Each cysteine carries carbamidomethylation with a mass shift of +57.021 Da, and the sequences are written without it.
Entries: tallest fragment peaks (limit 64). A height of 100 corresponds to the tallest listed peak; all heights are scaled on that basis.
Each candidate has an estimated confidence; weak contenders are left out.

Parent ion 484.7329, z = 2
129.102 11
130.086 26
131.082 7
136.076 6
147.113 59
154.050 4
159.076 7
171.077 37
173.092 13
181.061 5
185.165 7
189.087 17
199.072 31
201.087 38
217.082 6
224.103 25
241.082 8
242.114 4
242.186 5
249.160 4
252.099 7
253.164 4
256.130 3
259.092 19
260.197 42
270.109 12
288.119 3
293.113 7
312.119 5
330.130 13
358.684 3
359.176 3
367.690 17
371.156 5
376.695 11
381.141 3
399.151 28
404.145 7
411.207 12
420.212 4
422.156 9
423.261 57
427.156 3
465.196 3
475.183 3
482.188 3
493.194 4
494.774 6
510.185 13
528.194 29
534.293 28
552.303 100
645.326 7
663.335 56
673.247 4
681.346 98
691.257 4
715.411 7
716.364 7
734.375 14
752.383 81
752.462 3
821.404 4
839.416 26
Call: ESAEEYLK
Estimated probability: 99%
PTMs: none
Formula: C42H65N9O17
Precursor mass error: +1.4 ppm
Bond coverage: 7 of 7
Stretches of unproven order: none
Peaks accounted for:
129.102 → y(1)-H2O+
130.086 → y(1)-NH3+
131.082 → SA-CO internal
136.076 → Y immonium
147.113 → y(1)+
159.076 → SA internal
173.092 → AE-CO internal
189.087 → a(2)+
199.072 → b(2)-H2O+
201.087 → AE internal
217.082 → b(2)+
241.082 → EE-H2O internal
242.186 → y(2)-H2O+
259.092 → EE internal
260.197 → y(2)+
270.109 → b(3)-H2O+
288.119 → b(3)+
293.113 → EY internal
312.119 → AEE-H2O internal
330.130 → AEE internal
367.690 → y(6)-H2O++
376.695 → y(6)++
399.151 → b(4)-H2O+
404.145 → EEY-H2O internal
411.207 → y(7)-H2O++
420.212 → y(7)++
422.156 → EEY internal
423.261 → y(3)+
493.194 → AEEY internal
528.194 → b(5)-H2O+
534.293 → y(4)-H2O+
552.303 → y(4)+
663.335 → y(5)-H2O+
681.346 → y(5)+
691.257 → b(6)-H2O+
734.375 → y(6)-H2O+
752.383 → y(6)+
821.404 → y(7)-H2O+
839.416 → y(7)+

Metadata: Origin (species): Dehalococcoides mccartyi CBDB1. Recorded for this sample: strain: CBDB1; material: cells; medium: carbonate-buffered synthetic medium with acetate, hydrogen and 1,2,3-trichlorobenzene. The proteins underwent trypsin digestion.